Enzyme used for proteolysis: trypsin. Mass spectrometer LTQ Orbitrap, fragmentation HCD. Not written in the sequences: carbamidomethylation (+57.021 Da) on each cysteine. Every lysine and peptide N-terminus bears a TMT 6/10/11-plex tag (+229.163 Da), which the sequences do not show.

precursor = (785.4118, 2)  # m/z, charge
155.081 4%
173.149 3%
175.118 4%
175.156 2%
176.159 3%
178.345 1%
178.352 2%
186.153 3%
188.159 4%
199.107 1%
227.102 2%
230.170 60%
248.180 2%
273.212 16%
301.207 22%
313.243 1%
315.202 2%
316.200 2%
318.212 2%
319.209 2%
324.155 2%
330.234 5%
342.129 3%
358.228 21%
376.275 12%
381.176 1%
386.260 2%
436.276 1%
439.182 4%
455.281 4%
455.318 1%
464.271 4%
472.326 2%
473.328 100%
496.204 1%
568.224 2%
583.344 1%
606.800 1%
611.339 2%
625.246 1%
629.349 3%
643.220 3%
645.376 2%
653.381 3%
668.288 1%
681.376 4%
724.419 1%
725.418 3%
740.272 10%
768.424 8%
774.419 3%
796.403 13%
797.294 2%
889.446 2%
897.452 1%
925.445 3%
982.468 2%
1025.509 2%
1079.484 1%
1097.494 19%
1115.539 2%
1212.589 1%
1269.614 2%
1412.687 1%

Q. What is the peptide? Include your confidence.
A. AGPPEDEGDPK
Confidence: confident, 99%
Not ruled out: none

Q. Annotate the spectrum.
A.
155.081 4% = internal-GP
173.149 3% = unassigned
175.118 4% = unassigned
175.156 2% = unassigned
176.159 3% = unassigned
178.345 1% = unassigned
178.352 2% = unassigned
186.153 3% = unassigned
188.159 4% = unassigned
199.107 1% = internal-PE-CO
227.102 2% = internal-PE
230.170 60% = tag ion
248.180 2% = unassigned
273.212 16% = a1
301.207 22% = b1
313.243 1% = unassigned
315.202 2% = unassigned
316.200 2% = unassigned
318.212 2% = unassigned
319.209 2% = unassigned
324.155 2% = internal-PPE
330.234 5% = a2
342.129 3% = internal-PED
358.228 21% = b2
376.275 12% = y1
381.176 1% = internal-GPPE
386.260 2% = unassigned
436.276 1% = unassigned
439.182 4% = internal-PPED
455.281 4% = b3
455.318 1% = y2-H2O
464.271 4% = unassigned
472.326 2% = unassigned
473.328 100% = y2
496.204 1% = unassigned
568.224 2% = internal-PPEDE
583.344 1% = unassigned
606.800 1% = y9++
611.339 2% = unassigned
625.246 1% = internal-PPEDEG
629.349 3% = unassigned
643.220 3% = internal-PEDEGD
645.376 2% = y4
653.381 3% = a5
668.288 1% = unassigned
681.376 4% = b5
724.419 1% = unassigned
725.418 3% = unassigned
740.272 10% = unassigned
768.424 8% = unassigned
774.419 3% = y5
796.403 13% = b6
797.294 2% = unassigned
889.446 2% = y6
897.452 1% = a7
925.445 3% = b7
982.468 2% = b8
1025.509 2% = unassigned
1079.484 1% = b9-H2O
1097.494 19% = b9
1115.539 2% = y8
1212.589 1% = y9
1269.614 2% = y10
1412.687 1% = unassigned